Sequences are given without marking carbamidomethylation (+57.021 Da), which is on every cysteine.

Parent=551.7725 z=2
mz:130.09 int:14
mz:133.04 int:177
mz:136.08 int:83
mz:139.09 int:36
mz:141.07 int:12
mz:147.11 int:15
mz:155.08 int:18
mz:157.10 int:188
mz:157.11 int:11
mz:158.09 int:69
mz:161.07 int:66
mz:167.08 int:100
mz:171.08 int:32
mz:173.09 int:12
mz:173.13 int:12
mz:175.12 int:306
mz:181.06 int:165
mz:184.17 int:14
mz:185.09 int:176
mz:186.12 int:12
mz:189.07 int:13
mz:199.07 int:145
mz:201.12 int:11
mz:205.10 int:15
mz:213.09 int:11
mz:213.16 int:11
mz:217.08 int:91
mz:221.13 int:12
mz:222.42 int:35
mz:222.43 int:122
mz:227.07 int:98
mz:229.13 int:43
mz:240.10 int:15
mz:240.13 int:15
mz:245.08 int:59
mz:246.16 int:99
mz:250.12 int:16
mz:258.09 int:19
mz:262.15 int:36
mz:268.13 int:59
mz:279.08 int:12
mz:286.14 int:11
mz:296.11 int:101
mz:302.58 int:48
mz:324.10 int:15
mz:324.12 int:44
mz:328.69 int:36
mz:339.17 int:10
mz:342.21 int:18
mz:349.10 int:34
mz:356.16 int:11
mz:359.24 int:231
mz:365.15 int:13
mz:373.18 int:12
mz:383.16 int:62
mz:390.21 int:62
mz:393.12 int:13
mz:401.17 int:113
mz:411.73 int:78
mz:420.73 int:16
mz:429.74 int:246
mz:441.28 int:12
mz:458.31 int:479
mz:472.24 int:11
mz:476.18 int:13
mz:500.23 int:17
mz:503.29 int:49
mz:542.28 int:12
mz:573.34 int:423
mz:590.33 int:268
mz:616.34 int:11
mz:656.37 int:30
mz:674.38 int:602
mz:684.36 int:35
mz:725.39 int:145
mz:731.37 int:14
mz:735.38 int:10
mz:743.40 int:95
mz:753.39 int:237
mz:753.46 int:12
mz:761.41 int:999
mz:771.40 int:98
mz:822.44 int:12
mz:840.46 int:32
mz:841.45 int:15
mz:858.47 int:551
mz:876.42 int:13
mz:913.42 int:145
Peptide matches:
  EDPSTDVLAR, probability 99%
Chemical formula: C45H75N13O19
Calculated mass: 1101.5302 Da
Precursor error: +0.2 ppm
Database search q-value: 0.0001
Protein: Uncharacterized protein (KK1_007601, A0A151U6L0)
Fragment matches:
157.10  int(PS-CO)
157.11  y(1)-H2O
158.09  y(1)-NH3
167.08  int(PS-H2O)
175.12  y(1)
185.09  int(PS)
213.09  int(DP)
213.16  int(VL)
217.08  a(2)
227.07  b(2)-H2O
229.13  y(2)-NH3
245.08  b(2)
246.16  y(2)
268.13  int(PST-H2O)
286.14  int(PST)
324.12  b(3)-H2O
328.69  y(6)-H2O^2
342.21  y(3)-NH3
359.24  y(3)
401.17  int(DPST)
420.73  y(8)-H2O^2
429.74  y(8)^2
441.28  y(4)-NH3
458.31  y(4)
500.23  int(PSTDV)
573.34  y(5)
656.37  y(6)-H2O
674.38  y(6)
743.40  y(7)-H2O
761.41  y(7)
840.46  y(8)-H2O
841.45  y(8)-NH3
858.47  y(8)
Probably co-isolated: GMCYSLQSR, 2+, precursor 551.25. Ions: b(2) 189.07, y(2) 262.15, b(3) 349.10, y(3) 390.21, y(4) 503.29, y(5) 590.33, y(6) 753.39, y(7) 913.42

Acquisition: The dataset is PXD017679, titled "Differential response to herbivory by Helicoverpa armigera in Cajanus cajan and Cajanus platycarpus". The sample was sourced from Cajanus cajan. Leaf protein extraction, FASP digestion with trypsin, C18 stage-tip cleanup, LC-MS/MS on Q Exactive HF. Sample details: material: leaf. The enzyme used for digestion was trypsin. Which instrument? Q Exactive HF.